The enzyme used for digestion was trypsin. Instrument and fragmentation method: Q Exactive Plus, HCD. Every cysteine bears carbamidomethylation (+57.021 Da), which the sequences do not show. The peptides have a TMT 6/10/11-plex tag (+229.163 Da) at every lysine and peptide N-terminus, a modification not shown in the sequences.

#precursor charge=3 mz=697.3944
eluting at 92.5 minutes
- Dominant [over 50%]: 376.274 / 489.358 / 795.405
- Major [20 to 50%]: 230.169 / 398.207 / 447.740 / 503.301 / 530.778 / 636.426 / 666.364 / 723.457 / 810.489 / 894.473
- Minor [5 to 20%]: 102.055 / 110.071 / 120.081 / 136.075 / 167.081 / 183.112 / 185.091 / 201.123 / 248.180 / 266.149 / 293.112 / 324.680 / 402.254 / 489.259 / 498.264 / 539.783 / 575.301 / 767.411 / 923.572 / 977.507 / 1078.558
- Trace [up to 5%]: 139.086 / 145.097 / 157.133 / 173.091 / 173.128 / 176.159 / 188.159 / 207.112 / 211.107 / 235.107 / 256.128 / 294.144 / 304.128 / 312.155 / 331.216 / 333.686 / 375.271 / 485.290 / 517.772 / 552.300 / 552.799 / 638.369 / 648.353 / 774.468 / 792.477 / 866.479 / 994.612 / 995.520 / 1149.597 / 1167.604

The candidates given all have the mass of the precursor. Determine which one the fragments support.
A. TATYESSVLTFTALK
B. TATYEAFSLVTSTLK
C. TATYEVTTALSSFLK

Option C, TATYEVTTALSSFLK. How many b and y ions match? 7 for A, 7 for B and 15 for C.

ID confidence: 0.99
Assignments:
m/z 102.055: imm. E
m/z 120.081: imm. F
m/z 136.075: imm. Y
m/z 145.097: internal-AT-CO
m/z 173.091: internal-AT
m/z 173.128: internal-VT-CO
m/z 183.112: internal-VT-H2O
m/z 201.123: internal-VT
m/z 207.112: internal-SF-CO
m/z 230.169: tag ion
m/z 235.107: internal-SF
m/z 293.112: internal-YE
m/z 331.216: b1
m/z 376.274: y1
m/z 402.254: b2
m/z 485.290: b3-H2O
m/z 489.358: y2
m/z 503.301: b3
m/z 636.426: y3
m/z 638.369: a4
m/z 648.353: b4-H2O
m/z 666.364: b4
m/z 723.457: y4
m/z 767.411: a5
m/z 792.477: y5-H2O
m/z 795.405: b5
m/z 810.489: y5
m/z 866.479: a6
m/z 894.473: b6
m/z 923.572: y6
m/z 977.507: b7-H2O
m/z 994.612: y7
m/z 995.520: b7
m/z 1078.558: b8-H2O
m/z 1149.597: b9-H2O
m/z 1167.604: b9